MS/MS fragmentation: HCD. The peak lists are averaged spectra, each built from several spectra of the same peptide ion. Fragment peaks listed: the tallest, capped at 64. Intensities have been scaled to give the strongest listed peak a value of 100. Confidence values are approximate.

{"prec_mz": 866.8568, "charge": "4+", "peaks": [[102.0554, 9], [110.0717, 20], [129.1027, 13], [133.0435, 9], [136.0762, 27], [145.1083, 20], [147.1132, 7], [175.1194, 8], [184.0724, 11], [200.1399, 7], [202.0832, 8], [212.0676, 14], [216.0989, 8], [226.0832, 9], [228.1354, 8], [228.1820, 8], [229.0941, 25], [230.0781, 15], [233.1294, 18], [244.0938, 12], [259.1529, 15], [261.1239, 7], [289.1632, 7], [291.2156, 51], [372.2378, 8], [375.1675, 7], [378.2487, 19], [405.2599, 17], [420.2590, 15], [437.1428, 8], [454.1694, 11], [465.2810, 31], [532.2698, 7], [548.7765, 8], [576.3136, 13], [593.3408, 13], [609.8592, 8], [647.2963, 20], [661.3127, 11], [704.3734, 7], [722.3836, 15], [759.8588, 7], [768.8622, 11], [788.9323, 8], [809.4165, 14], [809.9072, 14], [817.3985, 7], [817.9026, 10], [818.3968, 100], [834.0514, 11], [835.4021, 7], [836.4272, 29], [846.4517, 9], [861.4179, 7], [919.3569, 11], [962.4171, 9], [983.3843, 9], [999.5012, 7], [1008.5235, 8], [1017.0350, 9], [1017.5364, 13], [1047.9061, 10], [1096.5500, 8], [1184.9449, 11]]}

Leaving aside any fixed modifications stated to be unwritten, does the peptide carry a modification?
Yes, the peptide is modified: an iTRAQ 4-plex tag on the N-terminus, carbamidomethylation on C3, carbamidomethylation on C13, carbamidomethylation on C17 and an iTRAQ 4-plex tag on K26.

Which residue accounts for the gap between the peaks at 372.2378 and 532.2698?
gap=160.0320; residue=cysteine (C) with carbamidomethylation; residue mass=160.0306

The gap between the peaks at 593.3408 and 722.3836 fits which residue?
The difference is 129.0428, which corresponds to glutamate (E), residue mass 129.0426.

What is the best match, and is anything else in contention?
(+144.10)-NLC(+57.02)DSNNEGNYHC(+57.02)DQEC(+57.02)NPYNEQSSK(+144.10)
Probability correct: 0.99
Other contenders: n/a

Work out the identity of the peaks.
imm E 102.06, imm H 110.07, imm C(cam) 133.04, imm Y 136.08, intact tag 145.11, SN-18 internal 184.07, SN internal 202.08, QS internal 216.10, NE-18 internal 226.08, NN internal 229.09, PY-28 internal 233.13, NE internal 244.09, b1 259.15, PY internal 261.12, y1 291.22, b2 372.24, NPY internal 375.17, y2 378.25, y3 465.28, b3 532.27, y8^2 548.78, y4-17 576.31, y4 593.34, b4 647.30, y5-18 704.37, y5 722.38, y6 836.43, b14^2 919.36, b7 962.42, b15^2 983.38, b16^2 1047.91, y8 1096.55, b18^2 1184.94

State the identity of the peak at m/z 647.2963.
Peak m/z 647.2963 -> b4: the first 4 residues (NLCD), charge 1+.

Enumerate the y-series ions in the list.
y1, y2, y3, y4, y5, y6 and y8.

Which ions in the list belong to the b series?
b1, b2, b3, b4, b7, b14, b15, b16 and b18.